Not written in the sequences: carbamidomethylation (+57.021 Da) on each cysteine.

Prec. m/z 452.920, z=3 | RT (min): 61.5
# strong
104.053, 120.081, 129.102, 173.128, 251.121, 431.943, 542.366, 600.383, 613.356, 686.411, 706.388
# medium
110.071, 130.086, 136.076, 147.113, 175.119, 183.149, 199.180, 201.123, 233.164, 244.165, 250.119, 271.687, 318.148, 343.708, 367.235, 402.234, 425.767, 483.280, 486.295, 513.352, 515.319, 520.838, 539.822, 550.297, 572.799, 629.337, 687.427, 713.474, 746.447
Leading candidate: MFIDHLSPLRK
How sure: 90%
Alternatives: MFIDHISPLRK (prob. 10%)
Modified residues: none | Chemical formula: C62H101N17O15S | Calculated monoisotopic mass: 1355.7384 Da | Explained intensity: 42% | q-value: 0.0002 | Observed mass: 1355.738 Da | Order taken from the database: P8-R10
Annotated peaks for the first candidate: y_1 +K at 147.113 | y_4 +PLR at 513.352 | y_5 +S at 600.383 | y_6 +L at 713.474 | y_7++ +H at 425.767 | y_8++ +D at 483.280 | y_9++ +I at 539.822 | y_10++ +F at 613.356 | y_1-H2O at 129.102 | y_1-NH3 at 130.086 | a_2 at 251.121 | imm M at 104.053 | imm H at 110.071 | imm F at 120.081

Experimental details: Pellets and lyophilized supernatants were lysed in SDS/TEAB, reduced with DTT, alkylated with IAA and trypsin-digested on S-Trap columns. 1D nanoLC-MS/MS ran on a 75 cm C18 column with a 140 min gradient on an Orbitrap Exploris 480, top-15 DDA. Digestion was done with trypsin. Mass spectrometer Orbitrap Exploris 480, fragmentation HCD.